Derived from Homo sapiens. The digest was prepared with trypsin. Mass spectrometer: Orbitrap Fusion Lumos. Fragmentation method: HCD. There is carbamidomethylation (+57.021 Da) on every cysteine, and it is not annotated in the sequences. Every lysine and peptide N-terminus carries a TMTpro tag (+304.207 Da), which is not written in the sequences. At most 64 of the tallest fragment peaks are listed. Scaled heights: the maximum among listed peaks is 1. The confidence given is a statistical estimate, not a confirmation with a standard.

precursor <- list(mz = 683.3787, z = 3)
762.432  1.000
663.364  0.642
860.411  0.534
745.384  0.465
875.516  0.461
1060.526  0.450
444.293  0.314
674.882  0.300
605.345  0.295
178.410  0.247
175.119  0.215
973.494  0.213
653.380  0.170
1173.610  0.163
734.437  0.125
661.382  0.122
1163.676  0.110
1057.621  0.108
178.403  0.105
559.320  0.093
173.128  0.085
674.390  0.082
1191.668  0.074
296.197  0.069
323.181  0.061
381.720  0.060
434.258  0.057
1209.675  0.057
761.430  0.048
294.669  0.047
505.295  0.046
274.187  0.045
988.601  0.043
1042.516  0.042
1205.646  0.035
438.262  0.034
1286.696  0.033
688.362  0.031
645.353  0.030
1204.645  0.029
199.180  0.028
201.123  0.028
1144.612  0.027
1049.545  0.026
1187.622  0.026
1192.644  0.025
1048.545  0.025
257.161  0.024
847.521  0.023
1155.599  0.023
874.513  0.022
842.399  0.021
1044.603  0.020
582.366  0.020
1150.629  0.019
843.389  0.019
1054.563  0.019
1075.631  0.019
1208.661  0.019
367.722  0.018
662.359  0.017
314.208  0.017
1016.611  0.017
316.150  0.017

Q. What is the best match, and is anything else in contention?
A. EATGVLLSIDGEDGIVR (99%)

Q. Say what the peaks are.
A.
b5 762.43
b4 663.36
y8 860.41
y7 745.38
b6 875.52
y10 1060.53
y4 444.29
y1 175.12
y9 973.49
y11 1173.61
a5 734.44
b8-H2O 1057.62
y5 559.32
internal LS-CO 173.13
internal LLS-H2O 296.20
b1 434.26
b2 505.30
y2 274.19
b7 988.60
y10-H2O 1042.52
y12 1286.70
y6 688.36
b4-H2O 645.35
internal LS 201.12
y2-NH3 257.16
a6 847.52
y11-H2O 1155.60
y8-H2O 842.40
y8-NH3 843.39
b8 1075.63
internal LLS 314.21
internal SID 316.15

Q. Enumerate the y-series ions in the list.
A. y1, y2, y4, y5, y6, y7, y8, y9, y10, y11 and y12.

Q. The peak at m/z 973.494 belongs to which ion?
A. The m/z 973.494 peak is y9, meaning the last 9 residues (IDGEDGIVR), charge 1+.

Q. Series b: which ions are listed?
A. b1, b2, b4, b5, b6, b7 and b8.